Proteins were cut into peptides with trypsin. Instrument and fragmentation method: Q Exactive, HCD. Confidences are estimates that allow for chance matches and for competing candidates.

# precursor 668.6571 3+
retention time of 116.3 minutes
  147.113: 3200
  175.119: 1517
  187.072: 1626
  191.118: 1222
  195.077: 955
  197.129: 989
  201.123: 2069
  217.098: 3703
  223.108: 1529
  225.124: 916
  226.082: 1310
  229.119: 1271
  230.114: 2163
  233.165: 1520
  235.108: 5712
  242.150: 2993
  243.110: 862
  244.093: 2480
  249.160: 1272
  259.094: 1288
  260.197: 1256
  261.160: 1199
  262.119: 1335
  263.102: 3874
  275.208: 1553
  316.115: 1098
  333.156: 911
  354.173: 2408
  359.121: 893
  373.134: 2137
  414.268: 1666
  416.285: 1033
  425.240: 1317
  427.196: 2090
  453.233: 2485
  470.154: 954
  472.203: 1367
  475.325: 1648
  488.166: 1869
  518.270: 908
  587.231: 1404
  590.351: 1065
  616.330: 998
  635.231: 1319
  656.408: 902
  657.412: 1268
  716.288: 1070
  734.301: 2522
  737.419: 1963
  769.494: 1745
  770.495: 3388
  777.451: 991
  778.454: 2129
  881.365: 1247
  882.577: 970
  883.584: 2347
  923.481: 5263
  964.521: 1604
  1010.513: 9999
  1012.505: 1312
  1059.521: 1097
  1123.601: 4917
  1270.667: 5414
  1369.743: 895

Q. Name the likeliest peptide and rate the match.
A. FDGGEEVFLSGEFN(+0.98)SLKK
How sure: 99%
Next best: none

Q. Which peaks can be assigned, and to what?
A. [(147.11, "y1"), (187.07, "internal GE"), (201.12, "internal LS"), (226.08, "internal GGE-H2O"), (229.12, "internal EV"), (233.17, "internal FL-CO"), (235.11, "a2"), (244.09, "internal GGE"), (259.09, "internal EE"), (261.16, "internal FL"), (263.10, "b2"), (275.21, "y2"), (316.12, "internal GEE"), (359.12, "internal DGGE"), (373.13, "internal GGEE"), (475.33, "y4"), (590.35, "y5"), (635.23, "b6"), (716.29, "b7-H2O"), (734.30, "b7"), (737.42, "y6"), (881.37, "b8"), (923.48, "y8"), (1010.51, "y9"), (1123.60, "y10"), (1270.67, "y11"), (1369.74, "y12")]